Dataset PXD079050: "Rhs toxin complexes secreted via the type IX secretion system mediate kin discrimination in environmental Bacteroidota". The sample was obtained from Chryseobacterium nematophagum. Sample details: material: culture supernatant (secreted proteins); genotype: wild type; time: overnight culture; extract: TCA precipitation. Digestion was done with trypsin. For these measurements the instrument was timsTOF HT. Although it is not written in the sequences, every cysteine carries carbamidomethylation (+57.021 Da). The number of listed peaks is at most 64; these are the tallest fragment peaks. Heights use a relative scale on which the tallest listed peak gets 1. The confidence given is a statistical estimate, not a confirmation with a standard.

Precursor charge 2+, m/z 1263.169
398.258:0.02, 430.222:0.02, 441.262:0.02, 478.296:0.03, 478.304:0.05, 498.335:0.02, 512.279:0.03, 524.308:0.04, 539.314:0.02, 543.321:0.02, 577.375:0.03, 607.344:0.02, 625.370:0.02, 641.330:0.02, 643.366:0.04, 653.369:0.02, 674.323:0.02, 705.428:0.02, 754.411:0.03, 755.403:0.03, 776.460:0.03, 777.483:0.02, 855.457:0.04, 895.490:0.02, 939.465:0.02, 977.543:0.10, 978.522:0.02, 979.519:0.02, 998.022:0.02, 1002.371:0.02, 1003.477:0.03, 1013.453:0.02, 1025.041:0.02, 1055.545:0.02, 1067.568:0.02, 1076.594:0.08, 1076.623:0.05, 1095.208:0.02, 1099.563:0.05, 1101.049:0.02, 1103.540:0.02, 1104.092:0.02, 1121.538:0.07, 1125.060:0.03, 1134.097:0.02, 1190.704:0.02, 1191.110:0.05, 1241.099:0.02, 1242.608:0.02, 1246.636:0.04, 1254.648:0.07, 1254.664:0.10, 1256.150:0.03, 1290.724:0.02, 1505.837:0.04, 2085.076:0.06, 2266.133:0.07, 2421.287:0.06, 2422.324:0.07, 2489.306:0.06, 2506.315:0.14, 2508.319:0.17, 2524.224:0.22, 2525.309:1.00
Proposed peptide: VDILTTETM(ox)TNTLVNSAQVFAIK [0.99]
Mods: oxidation on M9
Monoisotopic mass: 2524.3095 Da
Observed mass: 2524.323 Da
Peak assignments:
m/z 2525.309: prec
m/z 977.543: y9
m/z 2266.133: b21
m/z 1121.538: b10
m/z 1254.648: prec-NH3^2
m/z 2085.076: y19
m/z 1099.563: y20^2
m/z 1076.623: y10
m/z 478.304: y4
m/z 643.366: b6
m/z 1505.837: y14
m/z 855.457: b8-H2O
m/z 524.308: b5-H2O
m/z 754.411: b7-H2O
m/z 577.375: y5
m/z 776.460: y7
m/z 1290.724: y12
m/z 705.428: y6
m/z 1067.568: y20-CH4SO^2
m/z 1103.540: b10-H2O